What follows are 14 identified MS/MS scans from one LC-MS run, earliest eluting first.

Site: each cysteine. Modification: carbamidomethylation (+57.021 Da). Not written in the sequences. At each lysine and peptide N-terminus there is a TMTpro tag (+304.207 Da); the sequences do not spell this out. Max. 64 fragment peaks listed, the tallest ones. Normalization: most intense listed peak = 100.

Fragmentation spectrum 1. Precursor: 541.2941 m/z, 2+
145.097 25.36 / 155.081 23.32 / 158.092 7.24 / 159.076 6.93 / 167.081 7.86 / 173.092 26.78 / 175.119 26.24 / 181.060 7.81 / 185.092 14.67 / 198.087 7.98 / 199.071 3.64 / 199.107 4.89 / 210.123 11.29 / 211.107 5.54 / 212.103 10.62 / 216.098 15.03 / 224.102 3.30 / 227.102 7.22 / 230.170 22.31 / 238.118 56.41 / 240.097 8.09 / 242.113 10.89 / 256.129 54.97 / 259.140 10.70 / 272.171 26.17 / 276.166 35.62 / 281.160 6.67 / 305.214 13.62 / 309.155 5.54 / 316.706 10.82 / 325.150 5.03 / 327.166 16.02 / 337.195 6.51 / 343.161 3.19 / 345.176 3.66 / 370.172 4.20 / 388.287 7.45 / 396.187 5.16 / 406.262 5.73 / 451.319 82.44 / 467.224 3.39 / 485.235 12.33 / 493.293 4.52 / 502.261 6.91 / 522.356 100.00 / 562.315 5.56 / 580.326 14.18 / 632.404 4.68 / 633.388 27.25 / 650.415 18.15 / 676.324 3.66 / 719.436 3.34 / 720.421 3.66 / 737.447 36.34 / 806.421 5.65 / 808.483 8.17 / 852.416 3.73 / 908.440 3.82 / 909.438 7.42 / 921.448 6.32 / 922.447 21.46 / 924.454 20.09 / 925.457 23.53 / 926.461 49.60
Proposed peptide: TSSPETR (90%)
Modified residues: only the fixed ones | Calculated monoisotopic mass: 1080.5736 Da | Organism: Mus musculus | Stretches of unproven order: P4-E5
Fragment assignments: 276.166 is y2 | 175.119 is y1 | 580.326 is b3 | 305.214 is cleaved tag | 485.235 is y4-NH3 | 259.140 is y2-NH3 | 158.092 is y1-NH3 | 502.261 is y4 | 406.262 is b1 | 806.421 is b5 | 562.315 is b3-H2O | 493.293 is b2 | 676.324 is y6

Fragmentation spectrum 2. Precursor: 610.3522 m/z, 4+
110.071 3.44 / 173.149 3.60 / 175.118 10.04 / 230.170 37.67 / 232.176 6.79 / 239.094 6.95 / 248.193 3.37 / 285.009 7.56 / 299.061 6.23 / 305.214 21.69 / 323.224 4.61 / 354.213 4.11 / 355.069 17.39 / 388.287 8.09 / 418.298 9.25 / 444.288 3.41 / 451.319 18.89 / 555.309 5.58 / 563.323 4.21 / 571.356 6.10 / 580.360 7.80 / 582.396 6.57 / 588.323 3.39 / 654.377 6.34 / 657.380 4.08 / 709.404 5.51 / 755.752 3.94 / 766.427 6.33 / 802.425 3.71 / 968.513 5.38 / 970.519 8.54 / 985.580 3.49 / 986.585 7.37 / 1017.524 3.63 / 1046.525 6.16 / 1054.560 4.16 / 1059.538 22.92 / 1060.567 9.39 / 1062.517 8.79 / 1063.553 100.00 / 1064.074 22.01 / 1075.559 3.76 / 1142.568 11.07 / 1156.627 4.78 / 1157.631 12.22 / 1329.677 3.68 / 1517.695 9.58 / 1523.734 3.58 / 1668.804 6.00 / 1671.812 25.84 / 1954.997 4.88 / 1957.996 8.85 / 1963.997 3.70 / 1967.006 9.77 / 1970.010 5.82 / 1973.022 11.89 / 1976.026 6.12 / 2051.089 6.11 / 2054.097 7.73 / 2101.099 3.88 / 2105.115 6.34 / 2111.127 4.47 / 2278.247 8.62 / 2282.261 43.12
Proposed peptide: KSEGDGDKEEK (90%)
Modified residues: only the fixed ones | Calculated monoisotopic mass: 2437.3807 Da | Organism: Mus musculus | Stretches of unproven order: K1-D5, G6-D7
Fragment assignments: 305.214 is cleaved tag | 451.319 is y1 | 580.360 is y2 | 571.356 is y4++ | 709.404 is y3 | 563.323 is b5++ | 657.380 is y6++

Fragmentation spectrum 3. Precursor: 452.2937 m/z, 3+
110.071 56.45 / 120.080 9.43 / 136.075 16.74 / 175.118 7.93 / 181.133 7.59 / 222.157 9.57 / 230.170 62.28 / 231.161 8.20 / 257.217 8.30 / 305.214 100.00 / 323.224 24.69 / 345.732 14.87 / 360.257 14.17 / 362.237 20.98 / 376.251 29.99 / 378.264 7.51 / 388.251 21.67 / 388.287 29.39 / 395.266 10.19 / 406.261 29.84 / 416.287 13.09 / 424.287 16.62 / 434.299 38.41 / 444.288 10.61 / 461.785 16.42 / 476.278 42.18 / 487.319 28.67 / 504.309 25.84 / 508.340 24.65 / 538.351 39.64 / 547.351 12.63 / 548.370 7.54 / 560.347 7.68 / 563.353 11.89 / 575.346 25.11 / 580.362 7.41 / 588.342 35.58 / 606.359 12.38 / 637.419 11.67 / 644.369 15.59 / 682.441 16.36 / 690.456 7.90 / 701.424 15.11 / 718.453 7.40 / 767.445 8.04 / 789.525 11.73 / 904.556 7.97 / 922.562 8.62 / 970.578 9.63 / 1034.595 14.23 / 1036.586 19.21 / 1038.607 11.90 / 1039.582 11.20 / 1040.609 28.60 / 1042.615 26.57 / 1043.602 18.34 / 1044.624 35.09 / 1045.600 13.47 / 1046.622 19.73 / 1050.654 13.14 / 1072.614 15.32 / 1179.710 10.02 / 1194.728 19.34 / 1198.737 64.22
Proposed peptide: RGSIVSK (90%)
Modified residues: only the fixed ones | Calculated monoisotopic mass: 1353.8589 Da | Organism: Mus musculus | Stretches of unproven order: G2-I4
Fragment assignments: 305.214 is cleaved tag | 538.351 is y2 | 588.342 is b3-NH3 | 701.424 is b4-NH3 | 637.419 is y3 | 231.161 is b1++ | 904.556 is b6 | 690.456 is a4 | 718.453 is b4

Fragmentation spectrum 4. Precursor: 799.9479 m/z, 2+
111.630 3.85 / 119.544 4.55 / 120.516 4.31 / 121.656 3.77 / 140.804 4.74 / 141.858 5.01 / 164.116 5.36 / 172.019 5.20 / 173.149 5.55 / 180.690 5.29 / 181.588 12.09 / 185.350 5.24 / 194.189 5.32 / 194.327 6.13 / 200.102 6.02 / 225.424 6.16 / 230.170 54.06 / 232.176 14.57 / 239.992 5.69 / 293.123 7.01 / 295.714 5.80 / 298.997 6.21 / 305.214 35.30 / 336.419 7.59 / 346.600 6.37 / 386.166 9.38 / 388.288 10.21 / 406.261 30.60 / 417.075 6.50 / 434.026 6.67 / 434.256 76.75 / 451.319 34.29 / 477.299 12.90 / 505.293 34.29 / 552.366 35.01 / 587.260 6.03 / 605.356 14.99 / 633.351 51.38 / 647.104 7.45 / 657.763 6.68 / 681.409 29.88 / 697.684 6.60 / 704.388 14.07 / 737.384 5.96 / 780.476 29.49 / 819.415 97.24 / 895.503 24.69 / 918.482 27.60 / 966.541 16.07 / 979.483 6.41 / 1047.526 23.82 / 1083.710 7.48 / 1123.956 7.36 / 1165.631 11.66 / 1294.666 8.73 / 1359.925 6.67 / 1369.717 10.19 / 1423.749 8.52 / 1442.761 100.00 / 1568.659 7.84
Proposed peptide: EAQADVETK (99%)
Modified residues: only the fixed ones | Calculated monoisotopic mass: 1597.8808 Da | Organism: Mus musculus | Stretches of unproven order: none
Fragment assignments: 819.415 is b5 | 434.256 is b1 | 633.351 is b3 | 305.214 is cleaved tag | 552.366 is y2 | 451.319 is y1 | 505.293 is b2 | 406.261 is a1 | 681.409 is y3 | 780.476 is y4 | 918.482 is b6 | 895.503 is y5 | 1047.526 is b7 | 966.541 is y6 | 605.356 is a3 | 704.388 is b4 | 477.299 is a2 | 1165.631 is y8 | 386.166 is int. AQAD | 200.102 is int. AQ

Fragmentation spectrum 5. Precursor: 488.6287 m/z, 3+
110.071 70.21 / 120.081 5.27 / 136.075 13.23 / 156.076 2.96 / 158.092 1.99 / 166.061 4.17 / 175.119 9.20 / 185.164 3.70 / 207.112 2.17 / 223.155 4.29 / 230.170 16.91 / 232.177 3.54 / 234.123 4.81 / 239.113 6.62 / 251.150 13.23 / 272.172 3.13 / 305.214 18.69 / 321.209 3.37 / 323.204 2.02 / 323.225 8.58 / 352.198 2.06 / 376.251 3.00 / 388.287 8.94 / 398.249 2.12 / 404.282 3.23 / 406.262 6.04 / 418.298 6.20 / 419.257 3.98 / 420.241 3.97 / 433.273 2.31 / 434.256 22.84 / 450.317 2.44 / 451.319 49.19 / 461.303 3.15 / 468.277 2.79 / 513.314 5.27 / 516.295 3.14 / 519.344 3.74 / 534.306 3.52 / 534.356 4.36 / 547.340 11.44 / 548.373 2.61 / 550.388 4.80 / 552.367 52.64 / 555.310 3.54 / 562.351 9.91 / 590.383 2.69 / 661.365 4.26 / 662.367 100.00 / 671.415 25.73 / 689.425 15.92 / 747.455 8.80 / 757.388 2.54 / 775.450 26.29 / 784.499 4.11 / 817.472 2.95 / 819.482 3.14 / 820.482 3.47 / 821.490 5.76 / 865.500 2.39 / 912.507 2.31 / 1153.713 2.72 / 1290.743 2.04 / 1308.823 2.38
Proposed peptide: EIDLHTK (99%)
Modified residues: only the fixed ones | Calculated monoisotopic mass: 1462.8641 Da | Organism: Mus musculus | Stretches of unproven order: none
Fragment assignments: 662.367 is b3 | 110.071 is immonium H | 552.367 is y2 | 451.319 is y1 | 775.450 is b4 | 671.415 is y3-H2O | 434.256 is b1 | 305.214 is cleaved tag | 689.425 is y3 | 251.150 is int. LH | 547.340 is b2 | 747.455 is a4 | 239.113 is int. HT | 406.262 is a1 | 534.356 is y2-H2O | 223.155 is int. LH-CO | 784.499 is y4-H2O | 519.344 is a2 | 912.507 is b5 | 352.198 is int. LHT

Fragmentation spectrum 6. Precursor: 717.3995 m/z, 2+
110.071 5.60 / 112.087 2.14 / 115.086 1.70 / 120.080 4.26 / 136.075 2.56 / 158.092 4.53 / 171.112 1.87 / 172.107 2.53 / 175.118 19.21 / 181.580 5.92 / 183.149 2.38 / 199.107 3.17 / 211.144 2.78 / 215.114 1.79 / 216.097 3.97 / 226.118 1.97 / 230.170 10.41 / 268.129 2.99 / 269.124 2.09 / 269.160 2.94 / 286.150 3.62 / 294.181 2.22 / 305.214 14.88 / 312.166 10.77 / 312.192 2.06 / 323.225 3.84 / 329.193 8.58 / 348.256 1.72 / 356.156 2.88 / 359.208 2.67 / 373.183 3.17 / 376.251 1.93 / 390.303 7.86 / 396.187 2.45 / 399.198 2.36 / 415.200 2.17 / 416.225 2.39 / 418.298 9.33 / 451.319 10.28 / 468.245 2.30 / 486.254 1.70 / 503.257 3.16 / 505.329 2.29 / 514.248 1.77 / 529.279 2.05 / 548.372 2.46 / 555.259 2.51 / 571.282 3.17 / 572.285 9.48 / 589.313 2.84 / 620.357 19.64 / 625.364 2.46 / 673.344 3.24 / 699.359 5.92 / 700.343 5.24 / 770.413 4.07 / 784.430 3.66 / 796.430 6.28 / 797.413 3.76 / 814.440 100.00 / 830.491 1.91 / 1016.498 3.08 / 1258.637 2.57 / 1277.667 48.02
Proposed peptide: ISDPLTSSPGR (99%)
Modified residues: only the fixed ones | Calculated monoisotopic mass: 1432.7846 Da | Organism: Mus musculus | Stretches of unproven order: P4-L5, P9-G10
Fragment assignments: 814.440 is y8 | 620.357 is b3 | 175.118 is y1 | 305.214 is cleaved tag | 312.166 is y3-NH3 | 418.298 is b1 | 329.193 is y3 | 390.303 is a1 | 796.430 is y8-H2O | 158.092 is y1-NH3 | 797.413 is y8-NH3 | 503.257 is y5 | 1016.498 is y10 | 211.144 is int. PL | 416.225 is y4 | 183.149 is int. PL-CO | 399.198 is y4-NH3 | 505.329 is b2 | 294.181 is int. PLT-H2O | 112.087 is immonium R-NH3 | 312.192 is int. PLT | 830.491 is b5 | 215.114 is y2-NH3 | 486.254 is int. PLTSS

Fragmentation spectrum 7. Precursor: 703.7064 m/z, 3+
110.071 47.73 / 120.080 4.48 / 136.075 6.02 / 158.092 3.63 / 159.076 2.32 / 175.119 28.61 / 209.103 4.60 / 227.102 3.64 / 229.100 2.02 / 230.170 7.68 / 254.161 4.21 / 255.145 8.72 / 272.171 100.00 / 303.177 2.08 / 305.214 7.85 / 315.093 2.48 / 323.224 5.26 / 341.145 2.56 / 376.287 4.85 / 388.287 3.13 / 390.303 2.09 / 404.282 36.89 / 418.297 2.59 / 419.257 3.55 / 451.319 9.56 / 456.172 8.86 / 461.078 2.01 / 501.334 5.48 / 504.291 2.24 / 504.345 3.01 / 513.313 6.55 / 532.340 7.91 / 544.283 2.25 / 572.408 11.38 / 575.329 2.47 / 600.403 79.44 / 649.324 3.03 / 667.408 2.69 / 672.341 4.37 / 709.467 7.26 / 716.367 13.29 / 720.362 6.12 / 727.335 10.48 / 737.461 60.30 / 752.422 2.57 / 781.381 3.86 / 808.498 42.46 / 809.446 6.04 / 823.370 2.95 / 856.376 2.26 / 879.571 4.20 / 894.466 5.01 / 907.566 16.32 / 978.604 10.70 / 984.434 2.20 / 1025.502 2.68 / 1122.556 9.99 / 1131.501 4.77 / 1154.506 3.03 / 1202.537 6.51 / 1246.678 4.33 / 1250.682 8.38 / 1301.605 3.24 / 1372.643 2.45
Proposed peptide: VPVHAVAFQEPENDPR (99%)
Modified residues: only the fixed ones | Calculated monoisotopic mass: 2108.0975 Da | Organism: Mus musculus | Stretches of unproven order: P11-D14
Fragment assignments: 272.171 is y2 | 600.403 is b3 | 737.461 is b4 | 110.071 is immonium H | 808.498 is b5 | 404.282 is b1 | 175.119 is y1 | 907.566 is b6 | 572.408 is a3 | 978.604 is b7 | 727.335 is y6 | 456.172 is int. PEND | 255.145 is y2-NH3 | 305.214 is cleaved tag | 709.467 is a4 | 1202.537 is y10 | 501.334 is b2 | 376.287 is a1 | 1131.501 is y9 | 209.103 is int. HA | 120.080 is immonium F | 254.161 is y2-H2O | 879.571 is a6 | 227.102 is int. EP | 158.092 is y1-NH3 | 1301.605 is y11 | 341.145 is int. PEN | 575.329 is int. PVHAVA | 1372.643 is y12 | 856.376 is y7 | 504.291 is int. PVHAV | 984.434 is y8

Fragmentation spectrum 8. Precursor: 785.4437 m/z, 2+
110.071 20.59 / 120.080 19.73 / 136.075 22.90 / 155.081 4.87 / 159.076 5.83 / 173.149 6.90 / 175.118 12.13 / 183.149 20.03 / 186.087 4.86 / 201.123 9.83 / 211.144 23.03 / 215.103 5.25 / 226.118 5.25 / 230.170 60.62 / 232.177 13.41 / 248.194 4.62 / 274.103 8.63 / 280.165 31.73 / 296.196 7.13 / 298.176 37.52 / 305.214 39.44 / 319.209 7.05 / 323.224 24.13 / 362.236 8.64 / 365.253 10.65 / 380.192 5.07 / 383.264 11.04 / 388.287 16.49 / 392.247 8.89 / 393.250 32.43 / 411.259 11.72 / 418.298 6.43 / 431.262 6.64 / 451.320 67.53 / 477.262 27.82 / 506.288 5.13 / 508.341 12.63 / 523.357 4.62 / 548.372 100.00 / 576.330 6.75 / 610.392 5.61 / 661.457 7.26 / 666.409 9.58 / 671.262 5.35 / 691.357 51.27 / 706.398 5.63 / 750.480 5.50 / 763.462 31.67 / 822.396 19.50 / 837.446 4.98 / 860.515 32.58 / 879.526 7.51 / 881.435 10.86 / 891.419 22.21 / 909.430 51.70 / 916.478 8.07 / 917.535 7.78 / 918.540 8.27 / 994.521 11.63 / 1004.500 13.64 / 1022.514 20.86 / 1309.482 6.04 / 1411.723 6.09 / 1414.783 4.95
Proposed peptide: GDVDMSLPK (99%)
Modified residues: only the fixed ones | Calculated monoisotopic mass: 1568.8729 Da | Organism: Mus musculus | Stretches of unproven order: none
Fragment assignments: 548.372 is y2 | 451.320 is y1 | 909.430 is b6 | 691.357 is b4 | 305.214 is cleaved tag | 298.176 is int. SLP | 280.165 is int. SLP-H2O | 477.262 is b2 | 891.419 is b6-H2O | 1022.514 is b7 | 822.396 is b5 | 1004.500 is b7-H2O | 994.521 is a7 | 881.435 is a6 | 362.236 is b1 | 879.526 is y5 | 661.457 is y3 | 576.330 is b3 | 431.262 is y5-H2O++

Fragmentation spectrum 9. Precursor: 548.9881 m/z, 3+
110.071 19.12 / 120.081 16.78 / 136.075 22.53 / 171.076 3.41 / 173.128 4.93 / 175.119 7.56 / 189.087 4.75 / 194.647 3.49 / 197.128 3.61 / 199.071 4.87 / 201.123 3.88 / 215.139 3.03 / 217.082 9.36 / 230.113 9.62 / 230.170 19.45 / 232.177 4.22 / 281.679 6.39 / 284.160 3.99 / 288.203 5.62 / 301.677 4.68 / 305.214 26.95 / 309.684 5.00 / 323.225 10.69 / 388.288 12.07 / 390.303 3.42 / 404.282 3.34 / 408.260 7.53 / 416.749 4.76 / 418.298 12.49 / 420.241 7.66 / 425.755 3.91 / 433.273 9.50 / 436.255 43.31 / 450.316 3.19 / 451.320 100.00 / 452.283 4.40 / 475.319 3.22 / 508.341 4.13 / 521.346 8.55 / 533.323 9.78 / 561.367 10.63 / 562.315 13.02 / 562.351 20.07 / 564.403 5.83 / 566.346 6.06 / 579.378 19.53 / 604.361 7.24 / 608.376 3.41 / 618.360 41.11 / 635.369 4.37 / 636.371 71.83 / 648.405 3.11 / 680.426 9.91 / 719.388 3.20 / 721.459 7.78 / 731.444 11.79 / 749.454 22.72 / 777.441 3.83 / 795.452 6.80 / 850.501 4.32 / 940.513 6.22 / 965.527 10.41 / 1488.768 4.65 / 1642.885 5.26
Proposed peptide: MISLTDTQK (99%)
Modified residues: only the fixed ones | Calculated monoisotopic mass: 1643.9413 Da | Organism: Mus musculus | Stretches of unproven order: I2-S3
Fragment assignments: 451.320 is y1 | 636.371 is b3 | 436.255 is b1 | 618.360 is b3-H2O | 305.214 is cleaved tag | 749.454 is b4 | 562.351 is y2-NH3 | 579.378 is y2 | 731.444 is b4-H2O | 561.367 is y2-H2O | 965.527 is b6 | 680.426 is y3 | 230.113 is int. TQ | 217.082 is int. TD | 521.346 is a2 | 721.459 is a4 | 408.260 is a1 | 795.452 is y4 | 281.679 is y2-NH3++ | 173.128 is int. IS-CO | 199.071 is int. TD-H2O | 189.087 is int. TD-CO | 850.501 is b5 | 201.123 is int. IS | 777.441 is y4-H2O | 197.128 is int. LT-H2O | 608.376 is a3 | 215.139 is int. LT

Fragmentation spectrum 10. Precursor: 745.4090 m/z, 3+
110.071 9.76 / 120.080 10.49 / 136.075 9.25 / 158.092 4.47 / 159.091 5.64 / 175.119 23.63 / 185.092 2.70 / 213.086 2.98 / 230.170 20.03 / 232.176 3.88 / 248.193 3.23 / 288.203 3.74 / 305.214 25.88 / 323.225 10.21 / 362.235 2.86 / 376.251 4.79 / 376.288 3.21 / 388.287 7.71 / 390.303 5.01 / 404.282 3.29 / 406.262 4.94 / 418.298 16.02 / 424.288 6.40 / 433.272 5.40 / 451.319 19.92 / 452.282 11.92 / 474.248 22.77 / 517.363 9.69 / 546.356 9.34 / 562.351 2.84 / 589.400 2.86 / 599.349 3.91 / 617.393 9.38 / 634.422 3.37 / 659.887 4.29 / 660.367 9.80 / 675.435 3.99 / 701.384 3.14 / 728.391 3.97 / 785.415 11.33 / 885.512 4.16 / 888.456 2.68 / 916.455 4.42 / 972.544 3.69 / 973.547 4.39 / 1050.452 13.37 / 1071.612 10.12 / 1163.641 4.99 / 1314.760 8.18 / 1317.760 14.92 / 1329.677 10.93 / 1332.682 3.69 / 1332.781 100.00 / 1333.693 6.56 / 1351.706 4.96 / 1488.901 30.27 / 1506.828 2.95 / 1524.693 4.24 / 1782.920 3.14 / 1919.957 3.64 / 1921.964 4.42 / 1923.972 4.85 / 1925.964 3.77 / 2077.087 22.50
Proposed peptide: FFEGMPEKPSTTVR (99%)
Modified residues: only the fixed ones | Calculated monoisotopic mass: 2233.2062 Da | Organism: Mus musculus | Stretches of unproven order: P6-K8, P9-V13
Fragment assignments: 305.214 is cleaved tag | 175.119 is y1 | 452.282 is b1 | 785.415 is b4 | 120.080 is immonium F | 660.367 is y6 | 424.288 is a1 | 158.092 is y1-NH3 | 916.455 is b5 | 659.887 is y9++ | 728.391 is b3 | 599.349 is b2 | 1782.920 is y13 | 1506.828 is y11 | 888.456 is a5
Apparently also in the isolation window: LVSAAASPSLIR, charge 2, m/z 744.96; its peaks: 288.203 is y2 | 517.363 is b2 | 675.435 is b4 | 885.512 is y9 | 972.544 is y10 | 1071.612 is y11

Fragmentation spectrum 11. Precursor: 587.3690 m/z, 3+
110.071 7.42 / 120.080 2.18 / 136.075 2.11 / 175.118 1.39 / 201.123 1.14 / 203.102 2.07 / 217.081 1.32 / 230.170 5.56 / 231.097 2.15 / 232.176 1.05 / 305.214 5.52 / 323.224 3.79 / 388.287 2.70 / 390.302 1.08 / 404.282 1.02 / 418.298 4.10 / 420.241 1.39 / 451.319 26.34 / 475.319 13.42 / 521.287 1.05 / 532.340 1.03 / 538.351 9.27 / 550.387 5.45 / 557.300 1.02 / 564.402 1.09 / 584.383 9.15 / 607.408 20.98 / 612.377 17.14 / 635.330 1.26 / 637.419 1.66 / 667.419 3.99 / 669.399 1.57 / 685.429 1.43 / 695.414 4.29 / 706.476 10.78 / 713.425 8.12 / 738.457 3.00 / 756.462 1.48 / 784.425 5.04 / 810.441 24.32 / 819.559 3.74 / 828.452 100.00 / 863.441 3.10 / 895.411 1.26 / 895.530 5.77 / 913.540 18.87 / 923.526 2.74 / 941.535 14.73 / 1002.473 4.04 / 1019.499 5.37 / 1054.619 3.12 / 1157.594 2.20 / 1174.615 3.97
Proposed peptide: LGHTDILVGVK (99%)
Modified residues: only the fixed ones | Calculated monoisotopic mass: 1759.0853 Da | Organism: Mus musculus | Stretches of unproven order: none
Fragment assignments: 828.452 is b5 | 451.319 is y1 | 810.441 is b5-H2O | 607.408 is y3 | 913.540 is a6 | 612.377 is b3 | 941.535 is b6 | 475.319 is b2 | 706.476 is y4 | 584.383 is a3 | 713.425 is b4 | 110.071 is immonium H | 305.214 is cleaved tag | 550.387 is y2 | 695.414 is b4-H2O | 418.298 is b1 | 819.559 is y5 | 1054.619 is b7 | 923.526 is b6-H2O | 685.429 is a4 | 217.081 is int. TD | 390.302 is a1

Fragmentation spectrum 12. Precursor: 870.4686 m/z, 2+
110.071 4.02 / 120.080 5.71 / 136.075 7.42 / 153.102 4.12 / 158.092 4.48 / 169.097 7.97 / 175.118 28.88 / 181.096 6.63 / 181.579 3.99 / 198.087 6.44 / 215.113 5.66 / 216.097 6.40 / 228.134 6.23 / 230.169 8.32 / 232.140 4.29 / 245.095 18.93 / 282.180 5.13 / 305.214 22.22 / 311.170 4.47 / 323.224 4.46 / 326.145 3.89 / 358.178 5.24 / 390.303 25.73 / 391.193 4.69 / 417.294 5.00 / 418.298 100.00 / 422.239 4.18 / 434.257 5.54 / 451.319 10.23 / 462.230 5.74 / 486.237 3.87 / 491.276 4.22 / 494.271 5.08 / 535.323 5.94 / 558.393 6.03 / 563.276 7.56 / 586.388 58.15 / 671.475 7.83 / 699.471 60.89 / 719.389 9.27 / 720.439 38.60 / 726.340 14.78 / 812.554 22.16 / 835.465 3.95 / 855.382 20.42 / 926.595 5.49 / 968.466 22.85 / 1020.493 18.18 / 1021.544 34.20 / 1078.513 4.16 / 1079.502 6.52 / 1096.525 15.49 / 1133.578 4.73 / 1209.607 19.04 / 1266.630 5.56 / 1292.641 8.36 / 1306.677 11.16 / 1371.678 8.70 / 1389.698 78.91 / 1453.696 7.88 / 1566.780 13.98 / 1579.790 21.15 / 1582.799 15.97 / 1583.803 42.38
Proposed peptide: EGLDWDLIYVGR (99%)
Modified residues: only the fixed ones | Calculated monoisotopic mass: 1738.9215 Da | Organism: Mus musculus | Stretches of unproven order: L3-D4, Y9-V10
Fragment assignments: 720.439 is y6 | 1021.544 is y8 | 175.118 is y1 | 305.214 is cleaved tag | 1020.493 is b6 | 1306.677 is y11 | 719.389 is b4 | 136.075 is immonium Y | 215.113 is y2-NH3 | 434.257 is b1 | 494.271 is y4 | 1133.578 is b7 | 158.092 is y1-NH3 | 232.140 is y2 | 491.276 is b2 | 835.465 is y7

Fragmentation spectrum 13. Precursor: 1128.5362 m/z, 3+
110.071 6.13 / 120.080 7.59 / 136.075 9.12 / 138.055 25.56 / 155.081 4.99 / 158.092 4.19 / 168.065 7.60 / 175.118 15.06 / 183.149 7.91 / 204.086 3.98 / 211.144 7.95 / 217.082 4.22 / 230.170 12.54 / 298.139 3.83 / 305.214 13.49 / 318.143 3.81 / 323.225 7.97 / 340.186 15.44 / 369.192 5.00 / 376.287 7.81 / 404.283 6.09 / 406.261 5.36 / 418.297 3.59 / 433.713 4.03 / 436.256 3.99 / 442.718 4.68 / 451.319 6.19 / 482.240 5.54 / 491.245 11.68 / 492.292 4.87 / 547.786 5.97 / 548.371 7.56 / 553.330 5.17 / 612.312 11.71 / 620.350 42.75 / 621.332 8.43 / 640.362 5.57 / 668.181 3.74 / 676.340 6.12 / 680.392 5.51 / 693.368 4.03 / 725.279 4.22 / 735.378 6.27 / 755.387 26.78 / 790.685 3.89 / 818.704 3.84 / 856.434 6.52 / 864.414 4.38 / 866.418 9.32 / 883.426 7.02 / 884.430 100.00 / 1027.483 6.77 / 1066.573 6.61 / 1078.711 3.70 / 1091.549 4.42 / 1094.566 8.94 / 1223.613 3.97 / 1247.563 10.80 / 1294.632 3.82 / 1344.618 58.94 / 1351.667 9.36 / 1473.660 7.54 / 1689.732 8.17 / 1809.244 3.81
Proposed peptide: TFSDEPLEAGMIVTDEPGYYEDGAFGIR (99%)
Modified residues: only the fixed ones | Calculated monoisotopic mass: 3382.5876 Da | Organism: Mus musculus | Stretches of unproven order: P6-L7, A9-G10, M11-V13, T14-D15, G18-Y19, G23-A24, F25-I27
Fragment assignments: 884.430 is b5 | 1344.618 is y12 | 620.350 is y6 | 755.387 is b4 | 340.186 is int. EPL | 175.118 is y1 | 305.214 is cleaved tag | 1247.563 is y11 | 1351.667 is b10 | 866.418 is b5-H2O | 136.075 is immonium Y | 1094.566 is b7 | 1689.732 is y15 | 211.144 is int. PL | 183.149 is int. PL-CO | 120.080 is immonium F | 1473.660 is y13 | 1027.483 is y9 | 1066.573 is a7 | 856.434 is a5 | 735.378 is y7 | 640.362 is b3 | 406.261 is b1 | 553.330 is b2 | 155.081 is int. PG | 492.292 is y4 | 864.414 is y8 | 217.082 is int. TD | 725.279 is int. PGYYED | 158.092 is y1-NH3 | 1223.613 is b8 | 318.143 is int. PGY

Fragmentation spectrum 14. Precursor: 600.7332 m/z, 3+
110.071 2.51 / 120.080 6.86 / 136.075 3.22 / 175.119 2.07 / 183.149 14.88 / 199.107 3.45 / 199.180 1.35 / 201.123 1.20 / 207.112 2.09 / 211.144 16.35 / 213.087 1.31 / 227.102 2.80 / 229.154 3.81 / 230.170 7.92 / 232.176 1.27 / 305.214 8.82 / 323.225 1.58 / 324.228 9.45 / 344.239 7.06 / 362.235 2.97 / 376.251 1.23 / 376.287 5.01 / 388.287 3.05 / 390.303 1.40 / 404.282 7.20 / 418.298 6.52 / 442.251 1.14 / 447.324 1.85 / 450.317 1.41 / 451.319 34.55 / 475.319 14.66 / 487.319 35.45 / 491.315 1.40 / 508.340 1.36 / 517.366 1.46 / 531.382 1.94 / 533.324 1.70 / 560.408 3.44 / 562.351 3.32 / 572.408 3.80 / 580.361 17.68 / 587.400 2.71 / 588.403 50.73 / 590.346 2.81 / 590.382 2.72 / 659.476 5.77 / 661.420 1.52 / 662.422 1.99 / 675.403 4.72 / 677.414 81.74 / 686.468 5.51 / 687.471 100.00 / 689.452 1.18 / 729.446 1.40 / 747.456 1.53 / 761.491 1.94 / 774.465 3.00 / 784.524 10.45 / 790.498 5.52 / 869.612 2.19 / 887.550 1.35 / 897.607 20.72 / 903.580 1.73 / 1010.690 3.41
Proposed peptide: GLLVPILLPEK (99%)
Modified residues: only the fixed ones | Calculated monoisotopic mass: 1799.1781 Da | Organism: Mus musculus | Stretches of unproven order: none
Fragment assignments: 687.471 is b4 | 677.414 is y3 | 588.403 is b3 | 451.319 is y1 | 897.607 is b6 | 580.361 is y2 | 211.144 is int. PI | 183.149 is int. PI-CO | 475.319 is b2 | 784.524 is b5 | 324.228 is int. PIL | 305.214 is cleaved tag | 659.476 is a4 | 790.498 is y4 | 199.107 is int. PE-CO | 560.408 is a3 | 1010.690 is b7 | 562.351 is y2-H2O | 362.235 is b1 | 227.102 is int. PE | 869.612 is a6 | 447.324 is a2 | 903.580 is y5

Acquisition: The sample material stems from Mus musculus. Experimental condition: material: chondrocytes; extract: total protein (unenriched); fraction: 02. Cleaved with trypsin. Tandem mass spectra were obtained on Orbitrap Fusion Lumos.